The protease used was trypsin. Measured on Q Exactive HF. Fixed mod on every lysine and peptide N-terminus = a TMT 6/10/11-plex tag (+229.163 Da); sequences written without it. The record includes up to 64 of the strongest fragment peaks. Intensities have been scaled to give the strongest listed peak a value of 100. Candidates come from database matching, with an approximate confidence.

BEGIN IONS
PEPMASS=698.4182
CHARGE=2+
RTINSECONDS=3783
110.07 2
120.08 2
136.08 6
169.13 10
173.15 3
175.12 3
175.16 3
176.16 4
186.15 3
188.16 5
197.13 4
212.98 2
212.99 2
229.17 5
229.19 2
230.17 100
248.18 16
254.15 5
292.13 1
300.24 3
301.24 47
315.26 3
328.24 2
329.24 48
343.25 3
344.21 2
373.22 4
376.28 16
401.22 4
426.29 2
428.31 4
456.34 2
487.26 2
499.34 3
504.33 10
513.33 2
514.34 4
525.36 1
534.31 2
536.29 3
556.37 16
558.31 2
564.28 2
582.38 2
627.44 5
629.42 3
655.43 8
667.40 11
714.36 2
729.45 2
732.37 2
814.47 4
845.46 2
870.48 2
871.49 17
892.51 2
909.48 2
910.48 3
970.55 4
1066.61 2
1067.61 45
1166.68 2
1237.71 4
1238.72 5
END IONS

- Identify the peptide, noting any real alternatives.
  VPVGFYQK (99%)

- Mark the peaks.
  120.08 Imm-F
136.08 Imm-Y
169.13 internal PV-CO
197.13 internal PV
230.17 cleaved tag
254.15 internal PVG
292.13 internal YQ
301.24 a(1)
329.24 b(1)
376.28 y(1)
401.22 internal PVGF
426.29 b(2)
504.33 y(2)
525.36 b(3)
534.31 y(7)²⁺
564.28 internal PVGFY
582.38 b(4)
667.40 y(3)
729.45 b(5)
814.47 y(4)
871.49 y(5)
892.51 b(6)
970.55 y(6)
1067.61 y(7)